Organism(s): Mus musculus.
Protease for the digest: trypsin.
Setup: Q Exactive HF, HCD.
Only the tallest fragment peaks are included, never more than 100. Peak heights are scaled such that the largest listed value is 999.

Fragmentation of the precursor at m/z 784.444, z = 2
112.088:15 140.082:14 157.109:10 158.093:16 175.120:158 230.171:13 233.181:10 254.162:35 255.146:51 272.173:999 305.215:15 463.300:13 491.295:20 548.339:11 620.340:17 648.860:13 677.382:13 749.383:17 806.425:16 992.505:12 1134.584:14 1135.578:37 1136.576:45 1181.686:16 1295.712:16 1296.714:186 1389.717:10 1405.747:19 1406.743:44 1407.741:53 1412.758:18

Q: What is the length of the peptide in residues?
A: It contains 7 residues.

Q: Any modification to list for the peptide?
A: Reportable modification: yes; a TMTpro tag on the N-terminus and a TMTpro tag on K4.

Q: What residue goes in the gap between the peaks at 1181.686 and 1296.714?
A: Here the gap is 115.028, a match for aspartate (D) with its residue mass of 115.027.

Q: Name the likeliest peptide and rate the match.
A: (+304.21)-WEEK(+304.21)DPR [99%]

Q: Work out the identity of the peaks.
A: 272.17 is y_2, 1296.71 is b_5, 175.12 is y_1, 255.15 is y_2-NH3, 254.16 is y_2-H2O, 491.30 is b_1, 620.34 is b_2, 749.38 is b_3, 806.43 is int EEK(+304.21)D, 1181.69 is b_4, 158.09 is y_1-NH3, 112.09 is imm R-NH3, 305.22 is intact tag, 677.38 is int EK(+304.21)D, 648.86 is b_5++, 463.30 is a_1, 548.34 is int K(+304.21)D, 157.11 is y_1-H2O

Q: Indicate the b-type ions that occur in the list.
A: b1, b2, b3, b4 and b5.

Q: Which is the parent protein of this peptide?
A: NADH dehydrogenase [ubiquinone] 1 alpha subcomplex subunit 8 (Ndufa8, Q9DCJ5), residues 48 to 54.

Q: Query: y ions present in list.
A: y1 and y2.

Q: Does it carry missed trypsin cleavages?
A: Uncut after K4; total 1.